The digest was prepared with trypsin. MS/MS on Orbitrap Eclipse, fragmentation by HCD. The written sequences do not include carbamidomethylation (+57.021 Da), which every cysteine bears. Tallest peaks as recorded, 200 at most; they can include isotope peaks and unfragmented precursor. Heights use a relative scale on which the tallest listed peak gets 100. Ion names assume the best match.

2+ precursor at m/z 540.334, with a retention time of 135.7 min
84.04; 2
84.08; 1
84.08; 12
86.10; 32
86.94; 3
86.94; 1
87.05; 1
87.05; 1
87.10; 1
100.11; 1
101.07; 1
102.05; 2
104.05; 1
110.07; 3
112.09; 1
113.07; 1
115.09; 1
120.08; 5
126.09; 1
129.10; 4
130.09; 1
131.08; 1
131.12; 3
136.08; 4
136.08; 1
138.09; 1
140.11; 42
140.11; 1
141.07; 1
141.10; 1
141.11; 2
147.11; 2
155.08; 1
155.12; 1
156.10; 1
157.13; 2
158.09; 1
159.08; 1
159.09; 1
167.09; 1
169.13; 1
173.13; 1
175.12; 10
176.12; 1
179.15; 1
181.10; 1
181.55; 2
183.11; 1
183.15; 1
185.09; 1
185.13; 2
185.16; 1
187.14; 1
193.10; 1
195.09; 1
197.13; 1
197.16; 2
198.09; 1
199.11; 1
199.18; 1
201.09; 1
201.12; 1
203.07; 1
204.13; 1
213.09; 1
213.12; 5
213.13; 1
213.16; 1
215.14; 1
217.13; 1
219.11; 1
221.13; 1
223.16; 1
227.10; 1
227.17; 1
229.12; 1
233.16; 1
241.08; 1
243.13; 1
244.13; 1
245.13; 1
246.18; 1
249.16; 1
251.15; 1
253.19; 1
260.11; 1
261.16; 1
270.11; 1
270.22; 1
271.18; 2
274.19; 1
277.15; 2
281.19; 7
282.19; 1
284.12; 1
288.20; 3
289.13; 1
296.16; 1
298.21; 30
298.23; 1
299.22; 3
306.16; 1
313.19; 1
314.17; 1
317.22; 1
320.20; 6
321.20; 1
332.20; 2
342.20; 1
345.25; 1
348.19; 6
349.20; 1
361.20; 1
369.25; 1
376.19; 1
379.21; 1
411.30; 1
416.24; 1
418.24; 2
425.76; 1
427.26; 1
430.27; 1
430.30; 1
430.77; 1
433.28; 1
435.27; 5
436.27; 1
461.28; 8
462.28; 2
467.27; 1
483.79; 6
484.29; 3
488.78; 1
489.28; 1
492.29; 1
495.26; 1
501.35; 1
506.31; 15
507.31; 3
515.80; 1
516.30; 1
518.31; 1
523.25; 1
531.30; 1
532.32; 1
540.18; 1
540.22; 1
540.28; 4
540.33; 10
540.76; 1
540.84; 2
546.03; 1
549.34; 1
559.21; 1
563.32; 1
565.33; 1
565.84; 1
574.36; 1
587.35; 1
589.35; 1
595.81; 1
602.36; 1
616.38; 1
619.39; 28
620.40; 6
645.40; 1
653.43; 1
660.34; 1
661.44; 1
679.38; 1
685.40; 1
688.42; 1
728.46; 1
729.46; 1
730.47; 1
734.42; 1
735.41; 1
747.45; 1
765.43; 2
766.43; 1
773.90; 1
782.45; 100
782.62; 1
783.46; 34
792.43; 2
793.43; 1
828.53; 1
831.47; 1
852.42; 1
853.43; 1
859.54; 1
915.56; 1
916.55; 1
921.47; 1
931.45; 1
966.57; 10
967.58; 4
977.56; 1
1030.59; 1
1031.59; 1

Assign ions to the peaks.
y1: 175.12
y2: 288.20
y3: 435.27
y4: 506.31
y5: 619.39
y6: 782.45
y7: 966.57
y7++: 483.79
b2: 298.21
b3: 461.28
b4: 574.36
b5: 645.40
y1-NH3: 158.09
y2-NH3: 271.18
y3-NH3: 418.24
y4-NH3: 489.28
y5-NH3: 602.36
y6-NH3: 765.43
b2-NH3: 281.19
a2: 270.22
a3: 433.28
prec++: 540.33
internal LA-CO: 157.13
internal LA: 185.13
internal AF: 219.11
internal FL-CO: 233.16
internal YL-CO: 249.16
internal FL: 261.16
internal YL: 277.15
internal K(prop)Y-CO: 320.20
internal LAF: 332.20
internal K(prop)Y: 348.19
internal YLAF: 495.26
internal K(prop)YLA: 532.32
imm(L/I): 86.10
imm(R-NH3): 112.09
imm(F): 120.08
imm(Y): 136.08
y1 13C: 176.12
b2-NH3 13C: 282.19
b2 13C: 299.22
internal K(prop)Y-CO 13C: 321.20
internal K(prop)Y 13C: 349.20
y3 13C: 436.27
b3 13C: 462.28
y7++ 13C: 484.29
y4 13C: 507.31
prec++ 13C: 540.84
y5 13C: 620.40
y6-NH3 13C: 766.43
y6 13C: 783.46
y7 13C: 967.58

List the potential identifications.
1. LK(prop)YLAFLR 90%

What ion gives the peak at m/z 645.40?
For m/z 645.40, the assignment is b5: the first 5 residues (LKYLA), charge 1+.

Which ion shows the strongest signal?
m/z: 782.45 | Ion: y6 | Description: the last 6 residues (YLAFLR), charge 1+

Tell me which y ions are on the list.
y1, y2, y3, y4, y5, y6 and y7.

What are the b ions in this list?
b2, b3, b4 and b5.